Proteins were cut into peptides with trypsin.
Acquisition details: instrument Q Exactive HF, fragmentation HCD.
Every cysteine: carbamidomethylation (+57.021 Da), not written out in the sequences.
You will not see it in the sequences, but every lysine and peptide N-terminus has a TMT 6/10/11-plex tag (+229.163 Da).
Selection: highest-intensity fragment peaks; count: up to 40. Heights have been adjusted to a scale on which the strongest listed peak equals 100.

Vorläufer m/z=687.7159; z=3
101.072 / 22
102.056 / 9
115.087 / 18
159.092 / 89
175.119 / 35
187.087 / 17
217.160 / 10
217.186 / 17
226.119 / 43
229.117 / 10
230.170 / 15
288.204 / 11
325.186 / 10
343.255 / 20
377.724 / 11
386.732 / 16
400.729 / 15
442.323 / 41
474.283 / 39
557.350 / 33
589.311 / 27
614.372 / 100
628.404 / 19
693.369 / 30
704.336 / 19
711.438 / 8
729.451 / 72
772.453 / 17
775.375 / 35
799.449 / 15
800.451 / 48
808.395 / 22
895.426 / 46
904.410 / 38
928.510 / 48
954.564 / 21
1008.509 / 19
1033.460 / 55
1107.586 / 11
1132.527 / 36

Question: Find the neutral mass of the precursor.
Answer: 2060.126 Da [(m/z − 1.00728) × 3].

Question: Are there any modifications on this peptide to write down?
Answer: Yes, it bears deamidation on N10.

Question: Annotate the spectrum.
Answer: 175.12 = y1 +R; 693.37 = y6; 808.40 = y7 +N[+0.9840]; 895.43 = y8 +S; 1008.51 = y9 +L; 1107.59 = y10 +V; 442.32 = b2 +VL; 628.40 = b3 +W; 729.45 = b4 +T; 954.56 = b6 +PQ; 711.44 = b4-H2O; 325.19 = internal PQV; 101.07 = imm Q; 159.09 = imm W; 230.17 = cleaved tag

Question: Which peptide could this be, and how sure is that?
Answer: VLWTPQVLSN[+0.9840]GVQFSR (very high)

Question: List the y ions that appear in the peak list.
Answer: y1, y6, y7, y8, y9 and y10.